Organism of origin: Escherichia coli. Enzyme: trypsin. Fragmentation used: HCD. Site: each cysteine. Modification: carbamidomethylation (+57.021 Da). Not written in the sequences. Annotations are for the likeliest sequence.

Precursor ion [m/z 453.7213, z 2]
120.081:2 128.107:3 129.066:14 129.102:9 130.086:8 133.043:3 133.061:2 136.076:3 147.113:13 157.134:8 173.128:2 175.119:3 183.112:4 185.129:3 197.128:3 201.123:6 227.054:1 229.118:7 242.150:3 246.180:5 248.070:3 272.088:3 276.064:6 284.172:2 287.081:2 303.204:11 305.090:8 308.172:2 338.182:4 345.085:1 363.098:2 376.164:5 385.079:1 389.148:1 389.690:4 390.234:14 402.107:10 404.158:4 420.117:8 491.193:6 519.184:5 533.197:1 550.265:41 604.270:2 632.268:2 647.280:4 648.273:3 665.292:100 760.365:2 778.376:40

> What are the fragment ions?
{"147.11": "y(1)+", "246.18": "y(2)+", "303.20": "y(3)+", "390.23": "y(4)+", "550.27": "y(5)+", "665.29": "y(6)+", "778.38": "y(7)+", "389.69": "y(7)++", "129.07": "b(2)+", "242.15": "b(3)+", "129.10": "y(1)-H2O+", "130.09": "y(1)-NH3+", "647.28": "y(6)-H2O+", "760.37": "y(7)-H2O+", "157.13": "internal AL-CO", "185.13": "internal AL", "201.12": "internal LD-CO", "229.12": "internal LD", "248.07": "internal CS", "276.06": "internal DC", "287.08": "internal CSG-H2O", "305.09": "internal CSG", "345.09": "internal DCS-H2O", "363.10": "internal DCS", "389.15": "internal LDC", "404.16": "internal CSGV", "420.12": "internal DCSG", "133.04": "C(cam) immonium"}

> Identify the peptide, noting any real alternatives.
GALDCSGVK (confidence 99%)

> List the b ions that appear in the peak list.
b2 and b3.

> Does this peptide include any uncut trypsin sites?
The peptide contains none.